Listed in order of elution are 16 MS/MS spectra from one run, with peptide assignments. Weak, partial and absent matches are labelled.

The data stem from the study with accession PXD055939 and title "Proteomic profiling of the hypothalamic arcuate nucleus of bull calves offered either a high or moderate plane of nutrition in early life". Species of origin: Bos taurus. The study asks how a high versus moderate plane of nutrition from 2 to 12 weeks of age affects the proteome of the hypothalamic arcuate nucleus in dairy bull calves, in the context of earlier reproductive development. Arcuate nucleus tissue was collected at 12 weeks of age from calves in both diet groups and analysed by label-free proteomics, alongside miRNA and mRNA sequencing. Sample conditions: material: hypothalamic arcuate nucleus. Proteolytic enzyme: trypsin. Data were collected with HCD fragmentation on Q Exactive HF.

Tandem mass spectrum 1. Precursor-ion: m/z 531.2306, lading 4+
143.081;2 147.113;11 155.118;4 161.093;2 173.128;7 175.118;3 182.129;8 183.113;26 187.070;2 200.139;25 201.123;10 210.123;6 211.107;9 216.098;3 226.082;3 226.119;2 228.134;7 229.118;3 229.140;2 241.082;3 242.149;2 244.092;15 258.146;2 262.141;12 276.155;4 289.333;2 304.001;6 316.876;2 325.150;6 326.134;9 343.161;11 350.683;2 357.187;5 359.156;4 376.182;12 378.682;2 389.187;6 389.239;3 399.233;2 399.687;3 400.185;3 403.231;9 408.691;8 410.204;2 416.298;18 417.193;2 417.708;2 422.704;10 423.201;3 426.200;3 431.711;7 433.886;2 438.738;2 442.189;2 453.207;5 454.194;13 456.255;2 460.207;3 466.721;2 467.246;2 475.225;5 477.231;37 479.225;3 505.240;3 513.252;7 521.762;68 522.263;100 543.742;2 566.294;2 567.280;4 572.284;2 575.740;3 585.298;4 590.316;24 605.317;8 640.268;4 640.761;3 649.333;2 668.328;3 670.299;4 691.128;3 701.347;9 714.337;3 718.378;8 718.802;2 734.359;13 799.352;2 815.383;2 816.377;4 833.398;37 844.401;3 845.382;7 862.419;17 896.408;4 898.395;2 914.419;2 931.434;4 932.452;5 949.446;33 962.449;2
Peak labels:
* 175.118 = y1
* 389.187 = y6^2+
* 575.740 = y9^2+
* 640.268 = y10^2+
* 399.233 = b3
* 456.255 = b4
* 585.298 = b5
* 714.337 = b6
* 357.187 = y6-CH4SO^2+
* 543.742 = y9-CH4SO^2+
Candidate: RLEGEEEEEEDPDRSM(ox)R [fairly high, 90%]
Modified residues: oxidation on M16
Apparently also in the isolation window: QVDQLTNDK, charge 2, m/z 530.77; its peaks: y1 147.113, b2 228.134, y2 262.141, b3 343.161, y3 376.182, y4 477.231, y5 590.316, y7 833.398, b8 914.419

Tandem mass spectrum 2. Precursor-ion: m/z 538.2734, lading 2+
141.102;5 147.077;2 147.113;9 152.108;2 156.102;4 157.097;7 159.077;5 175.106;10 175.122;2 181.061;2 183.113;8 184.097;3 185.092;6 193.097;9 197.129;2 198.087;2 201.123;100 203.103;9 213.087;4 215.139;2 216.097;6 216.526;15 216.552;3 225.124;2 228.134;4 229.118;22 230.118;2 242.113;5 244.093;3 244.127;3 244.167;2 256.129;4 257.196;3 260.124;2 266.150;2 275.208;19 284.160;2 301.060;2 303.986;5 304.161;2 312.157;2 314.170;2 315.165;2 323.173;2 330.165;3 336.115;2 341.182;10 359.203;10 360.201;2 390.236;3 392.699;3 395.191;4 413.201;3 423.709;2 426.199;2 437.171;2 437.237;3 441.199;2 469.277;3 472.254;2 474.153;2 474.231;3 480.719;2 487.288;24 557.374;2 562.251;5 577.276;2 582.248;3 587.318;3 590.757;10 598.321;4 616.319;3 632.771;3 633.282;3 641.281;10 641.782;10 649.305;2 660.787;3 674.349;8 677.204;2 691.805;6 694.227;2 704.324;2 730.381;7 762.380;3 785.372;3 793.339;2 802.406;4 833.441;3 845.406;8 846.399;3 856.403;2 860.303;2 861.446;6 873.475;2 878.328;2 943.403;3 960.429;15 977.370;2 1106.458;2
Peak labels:
* 175.122 = y1
* 359.203 = y3
* 474.231 = y4
* 587.318 = y5
* 674.349 = y6
* 802.406 = y7
* 785.372 = y7-NH3
* 392.699 = y7-H2O^2+
* 256.129 = b3-H2O
* 147.077 = a2
Candidate: SSVQSLDPSR [fairly high, 90%]
Modified residues: none
Apparently also in the isolation window: DLTTGYDDNEPDKK, charge 3, m/z 537.58; its peaks: y1 147.113, b2 229.118, y2 275.208, b3 330.165, y3 390.236, y4 487.288, y7 845.406, y8 960.429

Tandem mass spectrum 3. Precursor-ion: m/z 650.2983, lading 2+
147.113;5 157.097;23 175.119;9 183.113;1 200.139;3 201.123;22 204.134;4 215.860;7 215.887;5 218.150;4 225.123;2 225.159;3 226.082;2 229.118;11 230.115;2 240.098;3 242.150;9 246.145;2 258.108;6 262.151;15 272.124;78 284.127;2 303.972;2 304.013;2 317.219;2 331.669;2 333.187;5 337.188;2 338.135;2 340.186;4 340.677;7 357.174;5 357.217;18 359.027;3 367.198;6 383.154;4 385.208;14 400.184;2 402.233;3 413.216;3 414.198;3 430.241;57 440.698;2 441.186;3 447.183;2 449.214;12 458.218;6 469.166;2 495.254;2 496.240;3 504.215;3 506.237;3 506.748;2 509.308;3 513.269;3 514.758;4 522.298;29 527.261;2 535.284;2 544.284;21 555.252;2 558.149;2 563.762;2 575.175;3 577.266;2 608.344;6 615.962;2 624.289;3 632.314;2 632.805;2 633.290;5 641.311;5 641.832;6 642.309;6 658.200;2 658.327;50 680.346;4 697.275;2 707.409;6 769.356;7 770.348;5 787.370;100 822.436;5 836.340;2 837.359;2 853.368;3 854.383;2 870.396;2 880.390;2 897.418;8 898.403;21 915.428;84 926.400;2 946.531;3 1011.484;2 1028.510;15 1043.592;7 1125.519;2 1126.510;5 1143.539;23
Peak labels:
* 147.113 = y1
* 218.150 = y2
* 317.219 = y3
* 608.344 = y5
* 707.409 = y6
* 822.436 = y7
* 200.139 = y2-H2O
* 201.123 = y2-NH3
* 577.266 = y10-NH3^2+
* 226.082 = b2-H2O
* 575.175 = b5-H2O
Candidate: ENSM(ox)DVYQVAK [fairly high, 90%]
Modified residues: oxidation on M4
Apparently also in the isolation window: GVDLQENNPASR, charge 2, m/z 650.32; its peaks: b2 157.097, y1 175.119, y2 262.151, b3 272.124, y3 333.187, b4 385.208, y4 430.241, b5 513.269, y5 544.284, b6 642.309, y6 658.327, y7 787.370, b8 870.396, y8 915.428, y9 1028.510, b11 1125.519, y10 1143.539

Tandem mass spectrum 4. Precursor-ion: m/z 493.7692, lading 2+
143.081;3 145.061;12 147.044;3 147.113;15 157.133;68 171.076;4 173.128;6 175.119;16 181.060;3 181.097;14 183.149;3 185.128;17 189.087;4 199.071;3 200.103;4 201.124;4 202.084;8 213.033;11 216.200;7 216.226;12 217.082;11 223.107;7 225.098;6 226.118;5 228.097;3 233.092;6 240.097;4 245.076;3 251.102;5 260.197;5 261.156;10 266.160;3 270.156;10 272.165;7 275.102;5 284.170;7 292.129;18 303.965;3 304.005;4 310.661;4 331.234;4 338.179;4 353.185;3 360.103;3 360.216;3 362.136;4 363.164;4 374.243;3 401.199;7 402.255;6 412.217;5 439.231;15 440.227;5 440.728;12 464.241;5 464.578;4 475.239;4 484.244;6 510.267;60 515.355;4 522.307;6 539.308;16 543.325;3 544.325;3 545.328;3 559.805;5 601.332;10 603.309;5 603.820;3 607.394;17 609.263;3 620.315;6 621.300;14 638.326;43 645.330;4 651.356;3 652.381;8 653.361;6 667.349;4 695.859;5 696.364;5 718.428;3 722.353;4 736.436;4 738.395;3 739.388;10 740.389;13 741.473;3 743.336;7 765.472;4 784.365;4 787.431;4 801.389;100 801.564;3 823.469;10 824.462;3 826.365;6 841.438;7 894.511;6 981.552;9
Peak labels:
* 147.113 = y1
* 284.170 = y2
* 607.394 = y5
* 736.436 = y6
* 823.469 = y7
* 251.102 = b2
* 266.160 = y2-H2O
* 718.428 = y6-H2O
* 233.092 = b2-H2O
* 362.136 = b3-H2O
* 223.107 = a2
Candidate: YSEPLLHK [fairly high, 90%]
Modified residues: none

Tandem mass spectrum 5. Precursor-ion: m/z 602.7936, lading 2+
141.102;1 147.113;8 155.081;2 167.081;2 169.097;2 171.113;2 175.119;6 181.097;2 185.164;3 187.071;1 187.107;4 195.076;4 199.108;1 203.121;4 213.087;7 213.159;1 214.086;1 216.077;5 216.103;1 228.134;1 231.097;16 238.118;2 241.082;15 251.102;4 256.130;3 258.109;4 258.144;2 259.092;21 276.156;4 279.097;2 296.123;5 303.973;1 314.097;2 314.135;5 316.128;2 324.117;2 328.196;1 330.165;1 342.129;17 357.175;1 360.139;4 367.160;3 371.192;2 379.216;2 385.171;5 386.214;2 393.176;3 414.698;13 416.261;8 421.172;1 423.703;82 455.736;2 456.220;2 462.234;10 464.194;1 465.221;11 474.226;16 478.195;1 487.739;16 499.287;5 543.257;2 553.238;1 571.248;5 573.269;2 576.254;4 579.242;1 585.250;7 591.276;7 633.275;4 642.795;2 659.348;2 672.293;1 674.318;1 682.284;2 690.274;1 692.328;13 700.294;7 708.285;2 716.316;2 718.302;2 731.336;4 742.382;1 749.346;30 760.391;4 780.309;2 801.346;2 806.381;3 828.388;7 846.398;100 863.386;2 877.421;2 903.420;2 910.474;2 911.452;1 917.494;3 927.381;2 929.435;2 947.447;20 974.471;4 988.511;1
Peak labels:
* 175.119 = y1
* 416.261 = y3
* 659.348 = y5
* 760.391 = y6
* 988.511 = y8
* 742.382 = y6-H2O
* 314.097 = b3-H2O
Candidate: DTDLTNEQIR [medium, 80%]
Apparently also in the isolation window: EETPGTEWEK, charge 2, m/z 603.27; its peaks: y1 147.113, b2 259.092, y2 276.156, b3 360.139, y3 462.234, y4 591.276, y5 692.328, y6 749.346, y7 846.398, y8 947.447

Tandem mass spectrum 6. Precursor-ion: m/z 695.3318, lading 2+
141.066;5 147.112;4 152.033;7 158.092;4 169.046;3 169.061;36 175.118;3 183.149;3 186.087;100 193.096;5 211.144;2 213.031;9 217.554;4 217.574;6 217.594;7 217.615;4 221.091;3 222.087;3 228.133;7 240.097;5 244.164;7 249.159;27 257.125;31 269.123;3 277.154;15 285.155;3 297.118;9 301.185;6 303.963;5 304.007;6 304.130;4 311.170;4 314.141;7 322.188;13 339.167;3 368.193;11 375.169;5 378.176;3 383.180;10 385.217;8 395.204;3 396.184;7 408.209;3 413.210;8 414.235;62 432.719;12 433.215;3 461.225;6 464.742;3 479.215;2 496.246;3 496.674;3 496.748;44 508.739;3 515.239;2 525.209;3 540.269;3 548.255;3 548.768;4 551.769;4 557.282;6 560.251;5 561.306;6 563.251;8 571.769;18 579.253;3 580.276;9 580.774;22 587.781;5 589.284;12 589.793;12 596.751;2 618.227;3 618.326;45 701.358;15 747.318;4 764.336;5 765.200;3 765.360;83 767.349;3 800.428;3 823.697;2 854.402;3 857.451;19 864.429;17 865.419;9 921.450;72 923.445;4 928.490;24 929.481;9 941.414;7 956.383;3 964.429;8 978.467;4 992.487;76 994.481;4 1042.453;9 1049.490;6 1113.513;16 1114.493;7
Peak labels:
* 147.112 = y1
* 408.209 = y4
* 854.402 = y8
* 941.414 = y9
* 1042.453 = y10
* 1113.513 = y11
* 277.154 = b2
* 978.467 = y10-CH4SO
* 548.255 = y11-H2O^2+
* 964.429 = b9-H2O
* 249.159 = a2
Candidate: YLATSDM(ox)LASSSK [fairly high, 90%]
Modified residues: oxidation on M7

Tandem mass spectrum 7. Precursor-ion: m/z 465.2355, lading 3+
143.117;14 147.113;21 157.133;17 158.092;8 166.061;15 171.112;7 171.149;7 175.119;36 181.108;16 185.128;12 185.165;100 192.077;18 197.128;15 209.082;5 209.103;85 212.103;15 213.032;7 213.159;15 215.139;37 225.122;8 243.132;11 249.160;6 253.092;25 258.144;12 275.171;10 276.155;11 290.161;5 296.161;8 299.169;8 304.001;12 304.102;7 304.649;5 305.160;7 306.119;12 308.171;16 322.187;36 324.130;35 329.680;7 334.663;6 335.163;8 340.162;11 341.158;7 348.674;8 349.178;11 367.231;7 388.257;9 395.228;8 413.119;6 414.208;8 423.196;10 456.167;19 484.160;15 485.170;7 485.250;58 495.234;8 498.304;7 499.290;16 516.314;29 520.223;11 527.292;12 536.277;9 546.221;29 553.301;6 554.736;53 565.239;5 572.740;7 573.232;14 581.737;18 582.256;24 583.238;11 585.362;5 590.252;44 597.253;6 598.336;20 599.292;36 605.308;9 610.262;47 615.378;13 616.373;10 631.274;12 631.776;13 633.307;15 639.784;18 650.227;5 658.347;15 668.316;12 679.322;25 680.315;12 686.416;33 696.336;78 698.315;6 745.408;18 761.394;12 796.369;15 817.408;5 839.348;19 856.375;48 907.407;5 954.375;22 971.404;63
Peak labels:
* 147.113 = y1
* 276.155 = y2
* 520.223 = y4
* 633.307 = y5
* 796.369 = y6
* 414.208 = b3
* 527.292 = b4
* 761.394 = b6
* 258.144 = y2-H2O
Candidate: QREIAYLEDEK [fairly high, 90%]
Modified residues: none
Apparently also in the isolation window: LVAHDC(cam)PNYFR, charge 3, m/z 464.56; its peaks: y1 175.119, b2 213.159, y2 322.187, y3 485.250, y4 599.292, y6 856.375, b8 907.407, y7 971.404

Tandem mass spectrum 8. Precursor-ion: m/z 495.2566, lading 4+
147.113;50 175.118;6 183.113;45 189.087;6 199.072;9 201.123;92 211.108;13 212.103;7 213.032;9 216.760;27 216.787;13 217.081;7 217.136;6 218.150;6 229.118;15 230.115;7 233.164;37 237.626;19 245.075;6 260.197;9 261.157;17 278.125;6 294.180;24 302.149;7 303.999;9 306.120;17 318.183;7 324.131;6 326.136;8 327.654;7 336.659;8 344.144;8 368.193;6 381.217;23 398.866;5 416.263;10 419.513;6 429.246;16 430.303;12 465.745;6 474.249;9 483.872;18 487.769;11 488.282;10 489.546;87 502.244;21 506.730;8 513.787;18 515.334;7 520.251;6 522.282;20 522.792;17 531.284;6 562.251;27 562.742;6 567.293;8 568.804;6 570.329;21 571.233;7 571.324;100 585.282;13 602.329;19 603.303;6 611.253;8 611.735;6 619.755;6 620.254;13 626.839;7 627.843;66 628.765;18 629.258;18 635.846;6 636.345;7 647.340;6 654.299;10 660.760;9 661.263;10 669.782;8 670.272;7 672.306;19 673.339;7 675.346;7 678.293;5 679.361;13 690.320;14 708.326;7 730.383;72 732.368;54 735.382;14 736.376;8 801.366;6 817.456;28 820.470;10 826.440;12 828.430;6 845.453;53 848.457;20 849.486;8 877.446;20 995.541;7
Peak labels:
* 147.113 = y1
* 294.180 = y2
* 522.792 = y9^2+
* 571.324 = y10^2+
* 381.217 = y10^3+
* 635.846 = y11^2+
* 679.361 = y12^2+
* 324.131 = b3
* 520.251 = b5
* 708.326 = b7
* 513.787 = y9-H2O^2+
* 626.839 = y11-H2O^2+
* 306.120 = b3-H2O
* 502.244 = b5-H2O
* 302.149 = b6-H2O^2+
* 690.320 = b7-H2O
* 429.246 = int. PAIF
* 636.345 = y11^2+ 13C
Candidate: EGHPVTSEPSRPEPAIFK [fairly high, 90%]
Modified residues: none
Apparently also in the isolation window: LFGAAEVQR, charge 2, m/z 495.77; its peaks: y1 175.118, b2 261.157, b3 318.183, y4 531.284, y5 602.329, y7 730.383, y8 877.446

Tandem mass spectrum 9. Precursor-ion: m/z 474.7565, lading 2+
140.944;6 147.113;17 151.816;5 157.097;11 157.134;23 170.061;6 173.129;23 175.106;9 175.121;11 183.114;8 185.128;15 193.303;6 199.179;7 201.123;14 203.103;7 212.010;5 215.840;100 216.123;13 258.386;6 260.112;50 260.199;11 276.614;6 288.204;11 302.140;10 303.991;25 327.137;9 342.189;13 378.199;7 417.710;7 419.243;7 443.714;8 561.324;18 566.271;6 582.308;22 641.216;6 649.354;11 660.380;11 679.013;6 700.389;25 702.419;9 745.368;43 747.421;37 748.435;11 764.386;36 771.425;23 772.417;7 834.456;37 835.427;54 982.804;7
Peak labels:
* 147.113 = y1
* 260.199 = y2
* 649.354 = y5
* 764.386 = y6
* 835.427 = y7
* 185.128 = b2
* 700.389 = y6-CH4SO
* 771.425 = y7-CH4SO
* 157.134 = a2
Candidate: IADLM(ox)ELK [high, 99%]
Modified residues: oxidation on M5

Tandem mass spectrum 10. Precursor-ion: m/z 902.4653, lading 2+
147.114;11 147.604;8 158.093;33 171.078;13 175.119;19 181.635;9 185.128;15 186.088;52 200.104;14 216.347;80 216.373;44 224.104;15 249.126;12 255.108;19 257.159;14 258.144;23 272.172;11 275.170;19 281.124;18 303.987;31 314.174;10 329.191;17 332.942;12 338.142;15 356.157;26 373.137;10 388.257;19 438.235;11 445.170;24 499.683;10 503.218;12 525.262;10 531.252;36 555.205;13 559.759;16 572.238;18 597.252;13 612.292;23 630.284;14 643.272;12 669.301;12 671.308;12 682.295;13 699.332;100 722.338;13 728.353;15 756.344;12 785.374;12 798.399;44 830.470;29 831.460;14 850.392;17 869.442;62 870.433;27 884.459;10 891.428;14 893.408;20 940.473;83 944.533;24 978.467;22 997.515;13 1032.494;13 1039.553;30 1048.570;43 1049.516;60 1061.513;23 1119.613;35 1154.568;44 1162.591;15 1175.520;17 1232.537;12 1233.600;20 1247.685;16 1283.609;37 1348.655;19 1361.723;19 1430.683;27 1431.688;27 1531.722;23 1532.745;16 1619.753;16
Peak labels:
* 147.114 = y1
* 275.170 = y2
* 388.257 = y3
* 830.470 = y8
* 1048.570 = y10
* 1119.613 = y11
* 1247.685 = y13
* 1361.723 = y14
* 185.128 = b2
* 314.174 = b3
* 756.344 = b8
* 257.159 = y2-H2O
* 258.144 = y2-NH3
* 597.252 = b6-NH3
* 728.353 = a8
Candidate: IAEENGAAFAGGTNLIQK [fairly high, 90%]
Modified residues: none

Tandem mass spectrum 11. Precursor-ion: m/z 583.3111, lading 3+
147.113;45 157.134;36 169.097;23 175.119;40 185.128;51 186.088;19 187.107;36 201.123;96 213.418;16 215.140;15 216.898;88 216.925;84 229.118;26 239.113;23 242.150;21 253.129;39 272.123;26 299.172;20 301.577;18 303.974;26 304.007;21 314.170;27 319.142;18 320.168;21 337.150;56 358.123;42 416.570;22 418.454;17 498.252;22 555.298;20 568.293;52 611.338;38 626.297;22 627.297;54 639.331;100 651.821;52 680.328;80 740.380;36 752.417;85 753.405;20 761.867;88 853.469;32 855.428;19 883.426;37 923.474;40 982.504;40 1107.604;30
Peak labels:
* 175.119 = y1
* 568.293 = y6
* 639.331 = y7
* 320.168 = y7^2+
* 752.417 = y8
* 1107.604 = y12
* 272.123 = b3
* 883.426 = b10
* 187.107 = a2
* 855.428 = a10
* 186.088 = int. AGG
* 242.150 = int. IAG
* 299.172 = int. NAL
Candidate: VDGANALANGLIAGGHAAR [fairly high, 90%]
Modified residues: none
Apparently also in the isolation window: LAELLYDTTK, charge 2, m/z 583.82; its peaks: y1 147.113, b2 185.128, b3 314.170, y5 627.297, y6 740.380, y7 853.469, y8 982.504

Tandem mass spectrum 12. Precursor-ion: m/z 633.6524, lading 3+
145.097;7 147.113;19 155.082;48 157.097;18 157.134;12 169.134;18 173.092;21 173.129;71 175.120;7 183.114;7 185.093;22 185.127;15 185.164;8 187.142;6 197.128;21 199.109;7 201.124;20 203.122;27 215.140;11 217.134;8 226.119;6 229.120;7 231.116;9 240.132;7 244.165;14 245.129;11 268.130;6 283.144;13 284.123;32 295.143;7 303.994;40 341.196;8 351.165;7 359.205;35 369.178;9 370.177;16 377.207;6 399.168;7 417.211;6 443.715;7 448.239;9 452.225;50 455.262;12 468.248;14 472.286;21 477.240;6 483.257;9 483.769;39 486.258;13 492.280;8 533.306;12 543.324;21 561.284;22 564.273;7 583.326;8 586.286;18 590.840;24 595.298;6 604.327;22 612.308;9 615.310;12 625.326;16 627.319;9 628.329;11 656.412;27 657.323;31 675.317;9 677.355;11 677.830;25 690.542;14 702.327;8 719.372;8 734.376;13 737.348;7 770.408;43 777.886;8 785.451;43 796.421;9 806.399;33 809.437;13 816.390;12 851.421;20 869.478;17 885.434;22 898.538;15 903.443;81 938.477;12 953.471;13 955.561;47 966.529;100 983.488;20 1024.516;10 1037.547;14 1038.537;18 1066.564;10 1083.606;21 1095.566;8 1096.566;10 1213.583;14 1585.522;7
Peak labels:
* 147.113 = y1
* 377.207 = y3
* 448.239 = y4
* 604.327 = y6
* 806.399 = y8
* 903.443 = y9
* 452.225 = y9^2+
* 1213.583 = y11
* 201.124 = b2
* 486.258 = b5
* 702.327 = y7-NH3
* 885.434 = y9-H2O
* 443.715 = y9-NH3^2+
* 183.114 = b2-H2O
* 468.248 = b5-H2O
* 173.129 = a2
Candidate: SIPTSTVFYPSDGVATEK [high, 99%]
Modified residues: none
Apparently also in the isolation window: SPQGLELALPSR, charge 2, m/z 634.35; its peaks: y1 175.120, b2 185.093, y3 359.205, y4 472.286, b5 483.257, y5 543.324, y6 656.412, y7 785.451, b8 796.421, y8 898.538, y9 955.561

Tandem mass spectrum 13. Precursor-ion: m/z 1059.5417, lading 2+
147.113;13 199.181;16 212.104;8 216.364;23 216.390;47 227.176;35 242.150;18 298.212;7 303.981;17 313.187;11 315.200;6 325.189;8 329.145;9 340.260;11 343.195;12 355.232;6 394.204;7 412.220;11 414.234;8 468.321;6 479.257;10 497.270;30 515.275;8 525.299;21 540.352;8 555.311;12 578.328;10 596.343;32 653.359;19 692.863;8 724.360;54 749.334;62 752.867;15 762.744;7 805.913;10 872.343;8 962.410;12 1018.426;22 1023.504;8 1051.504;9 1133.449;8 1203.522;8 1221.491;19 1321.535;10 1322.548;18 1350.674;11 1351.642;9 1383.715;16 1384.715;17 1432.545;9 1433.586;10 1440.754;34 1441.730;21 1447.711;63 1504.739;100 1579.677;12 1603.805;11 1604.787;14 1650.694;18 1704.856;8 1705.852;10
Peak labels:
* 1023.504 = y9
* 1350.674 = y12
* 1447.711 = y13
* 724.360 = y13^2+
* 1504.739 = y14
* 752.867 = y14^2+
* 1603.805 = y15
* 1704.856 = y16
* 343.195 = b4
* 414.234 = b5
* 515.275 = b6
* 1383.715 = y13-CH4SO
* 212.104 = b3-H2O
* 325.189 = b4-H2O
* 497.270 = b6-H2O
* 596.343 = b7-H2O
* 653.359 = b8-H2O
* 315.200 = a4
* 1384.715 = y13-CH4SO 13C
* 1705.852 = y16 13C
Candidate: ASALATVGPPTELM(ox)TSEVTAR [fairly high, 90%]
Modified residues: oxidation on M14
Apparently also in the isolation window: LLIQAEQTSDGPDPC(cam)DMVK, charge 2, m/z 1059.00; its peaks: y1 147.113, b2 227.176, b3 340.260, b4 468.321, y6 749.334, y12 1321.535

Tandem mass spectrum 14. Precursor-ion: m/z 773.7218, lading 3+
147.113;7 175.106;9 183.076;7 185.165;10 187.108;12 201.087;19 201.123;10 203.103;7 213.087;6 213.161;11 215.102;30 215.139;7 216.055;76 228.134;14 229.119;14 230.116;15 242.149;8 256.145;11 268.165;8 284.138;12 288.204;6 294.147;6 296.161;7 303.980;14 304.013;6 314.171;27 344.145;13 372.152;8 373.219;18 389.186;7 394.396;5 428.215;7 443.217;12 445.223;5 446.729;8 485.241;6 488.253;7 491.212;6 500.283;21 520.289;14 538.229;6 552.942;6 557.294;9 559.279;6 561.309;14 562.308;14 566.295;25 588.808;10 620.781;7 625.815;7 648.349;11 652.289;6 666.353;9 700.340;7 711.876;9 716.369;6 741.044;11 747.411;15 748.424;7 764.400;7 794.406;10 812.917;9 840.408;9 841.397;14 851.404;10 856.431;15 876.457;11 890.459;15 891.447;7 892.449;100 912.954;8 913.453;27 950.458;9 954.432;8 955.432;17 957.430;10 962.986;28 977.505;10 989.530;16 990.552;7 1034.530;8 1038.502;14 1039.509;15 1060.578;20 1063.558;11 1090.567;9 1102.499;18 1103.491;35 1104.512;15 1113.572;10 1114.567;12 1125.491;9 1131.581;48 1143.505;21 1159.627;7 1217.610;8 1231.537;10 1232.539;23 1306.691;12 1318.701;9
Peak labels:
* 373.219 = y3
* 520.289 = y4
* 648.349 = y5
* 747.411 = y6
* 876.457 = y7
* 977.505 = y8
* 1034.530 = y9
* 1131.581 = y10
* 566.295 = y10^2+
* 203.103 = b2
* 1113.572 = y10-H2O
* 557.294 = y10-H2O^2+
* 962.986 = y18-H2O^2+
* 175.106 = a2
* 1114.567 = y10-H2O 13C
Candidate: TTSSPDVTLATNPGTEVQFPTR [fairly high, 90%]
Modified residues: none
Apparently also in the isolation window: VDVEFDYDGPLM(ox)K, charge 2, m/z 772.35; its peaks: y1 147.113, b2 215.102, y2 294.147, b3 314.171, b4 443.217, y5 561.309, y8 954.432

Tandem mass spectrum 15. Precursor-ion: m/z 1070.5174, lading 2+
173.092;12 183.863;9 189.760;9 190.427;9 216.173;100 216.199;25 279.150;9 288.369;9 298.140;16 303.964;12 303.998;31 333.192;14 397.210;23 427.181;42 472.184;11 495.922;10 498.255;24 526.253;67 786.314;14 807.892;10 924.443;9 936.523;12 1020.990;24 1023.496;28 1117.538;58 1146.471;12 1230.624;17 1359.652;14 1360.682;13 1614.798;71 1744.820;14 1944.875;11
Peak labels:
* 333.192 = y2
* 1117.538 = y9
* 1230.624 = y10
* 1359.652 = y11
* 1614.798 = y14
* 807.892 = y14^2+
* 1020.990 = y18^2+
* 397.210 = b4
* 526.253 = b5
* 1023.496 = b10
* 498.255 = a5
* 298.140 = int. PAE
* 427.181 = int. PAEE
* 472.184 = int. PMNE
Candidate: VPAEEPASELPMNEIEAWK [fairly high, 90%]
Modified residues: none

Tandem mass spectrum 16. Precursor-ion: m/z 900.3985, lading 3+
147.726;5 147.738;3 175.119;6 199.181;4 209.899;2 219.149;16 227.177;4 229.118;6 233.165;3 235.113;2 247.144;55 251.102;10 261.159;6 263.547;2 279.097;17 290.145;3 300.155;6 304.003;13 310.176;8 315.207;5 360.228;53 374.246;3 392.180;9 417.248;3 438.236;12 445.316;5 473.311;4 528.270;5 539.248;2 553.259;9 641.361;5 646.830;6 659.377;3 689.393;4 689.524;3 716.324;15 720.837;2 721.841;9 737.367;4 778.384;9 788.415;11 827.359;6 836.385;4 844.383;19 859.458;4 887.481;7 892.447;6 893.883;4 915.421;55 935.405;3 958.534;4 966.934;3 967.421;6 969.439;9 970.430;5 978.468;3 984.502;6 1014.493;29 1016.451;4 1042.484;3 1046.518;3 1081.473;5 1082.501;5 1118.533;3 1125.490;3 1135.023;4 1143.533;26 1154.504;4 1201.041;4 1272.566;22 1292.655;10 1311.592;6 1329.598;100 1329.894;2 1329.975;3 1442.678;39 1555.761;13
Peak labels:
* 175.119 = y1
* 290.145 = y2
* 969.439 = y8
* 1292.655 = y11
* 646.830 = y11^2+
* 1016.451 = y17^2+
* 1154.504 = y19^2+
* 279.097 = b2
* 392.180 = b3
* 539.248 = b4
* 251.102 = a2
Candidate: DYIFEVMDC(cam)SM(ox)PLIGEHQVEDR [low, 45%]; DYIFEVM(ox)DC(cam)SMPLIGEHQVEDR [low, 45%]
The peaks do not settle the modification site.